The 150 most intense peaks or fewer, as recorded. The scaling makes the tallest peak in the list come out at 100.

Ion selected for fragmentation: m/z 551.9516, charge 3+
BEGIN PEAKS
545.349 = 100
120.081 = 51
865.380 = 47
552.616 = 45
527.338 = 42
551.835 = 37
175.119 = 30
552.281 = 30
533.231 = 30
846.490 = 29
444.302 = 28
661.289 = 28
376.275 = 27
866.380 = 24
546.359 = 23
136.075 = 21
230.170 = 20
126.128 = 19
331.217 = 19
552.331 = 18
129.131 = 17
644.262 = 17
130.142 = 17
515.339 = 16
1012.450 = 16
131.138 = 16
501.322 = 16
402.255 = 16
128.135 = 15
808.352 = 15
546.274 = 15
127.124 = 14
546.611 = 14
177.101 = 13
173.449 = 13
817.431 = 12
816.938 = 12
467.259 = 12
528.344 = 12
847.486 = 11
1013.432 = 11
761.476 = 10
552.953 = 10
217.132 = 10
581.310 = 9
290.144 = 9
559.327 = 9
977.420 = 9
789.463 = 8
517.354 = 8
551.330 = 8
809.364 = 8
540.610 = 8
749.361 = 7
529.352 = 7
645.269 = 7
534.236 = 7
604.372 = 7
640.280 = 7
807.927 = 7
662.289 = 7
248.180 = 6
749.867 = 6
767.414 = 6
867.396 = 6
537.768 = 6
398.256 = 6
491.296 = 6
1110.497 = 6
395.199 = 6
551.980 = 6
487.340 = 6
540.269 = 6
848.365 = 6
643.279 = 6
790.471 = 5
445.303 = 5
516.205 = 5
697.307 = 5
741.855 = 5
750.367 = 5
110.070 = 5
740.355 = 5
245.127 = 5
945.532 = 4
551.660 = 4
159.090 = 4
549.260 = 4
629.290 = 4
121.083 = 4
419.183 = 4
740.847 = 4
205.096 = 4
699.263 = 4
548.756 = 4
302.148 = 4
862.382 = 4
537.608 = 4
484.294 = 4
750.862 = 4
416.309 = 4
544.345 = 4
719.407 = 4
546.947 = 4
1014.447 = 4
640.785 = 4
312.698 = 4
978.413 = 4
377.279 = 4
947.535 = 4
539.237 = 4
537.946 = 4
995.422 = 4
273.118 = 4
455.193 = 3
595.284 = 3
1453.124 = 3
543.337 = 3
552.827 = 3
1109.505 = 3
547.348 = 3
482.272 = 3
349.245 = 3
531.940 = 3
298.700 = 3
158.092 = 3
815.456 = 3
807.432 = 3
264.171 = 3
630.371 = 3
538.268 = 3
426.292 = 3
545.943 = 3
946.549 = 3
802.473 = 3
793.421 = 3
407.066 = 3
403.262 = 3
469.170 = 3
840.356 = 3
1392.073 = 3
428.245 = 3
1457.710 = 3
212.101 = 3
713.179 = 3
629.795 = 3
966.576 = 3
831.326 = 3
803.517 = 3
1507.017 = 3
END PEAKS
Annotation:
| m/z | ion |
|---|---|
| 175.119 | y1 +R |
| 290.144 | y2 +D |
| 419.183 | y3 +E |
| 533.231 | y4 +N |
| 661.289 | y5 +Q |
| 808.352 | y6 +F |
| 865.380 | y7 +G |
| 1012.450 | y8 +F |
| 1109.505 | y9 +P |
| 331.217 | b1 +(tmt)-T |
| 444.302 | b2 +L |
| 545.349 | b3 +T |
| 789.463 | b5 +PF |
| 846.490 | b6 +G |
| 158.092 | y1-NH3 |
| 273.118 | y2-NH3 |
| 516.205 | y4-NH3 |
| 643.279 | y5-H2O |
| 644.262 | y5-NH3 |
| 995.422 | y8-NH3 |
| 426.292 | b2-H2O |
| 527.338 | b3-H2O |
| 416.309 | a2 |
| 517.354 | a3 |
| 761.476 | a5 |
| 545.943 | parent-H2O+++ |
| 546.274 | parent-NH3+++ |
| 177.101 | FG-CO internal |
| 205.096 | FG internal |
| 217.132 | PF-CO internal |
| 245.127 | PF internal |
| 302.148 | PFG internal |
| 120.081 | Imm-F |
| 230.170 | tag ion |
| 126.128 | reporter |
| 127.124 | reporter |
| 128.135 | reporter |
| 129.131 | reporter |
| 130.142 | reporter |
| 131.138 | reporter |
| 121.083 | Imm-F isotope |
| 445.303 | b2 isotope |
| 528.344 | b3-H2O isotope |
| 529.352 | b3-H2O 2nd isotope |
| 534.236 | y4 isotope |
| 546.611 | parent-NH3+++ isotope |
| 546.947 | parent-NH3+++ 2nd isotope |
| 645.269 | y5-NH3 isotope |
| 662.289 | y5 isotope |
| 790.471 | b5 isotope |
| 847.486 | b6 isotope |
| 866.380 | y7 isotope |
Call: (tmt)-TLTPFGFQNEDR, 0.99
Modified residues: a TMT 6/10/11-plex tag on the N-terminus
Molecular formula: C71[13C]4H113N18[15N]O23
Error: -1.9 ppm
Bonds covered: 11 of 11
Residues the ladder does not order: none

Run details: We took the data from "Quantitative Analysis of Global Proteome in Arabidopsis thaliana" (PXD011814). The sample was taken from Arabidopsis thaliana. Experimental condition: material: seedling. The proteins had been digested by trypsin. Spectra from Q Exactive, fragmentation method HCD.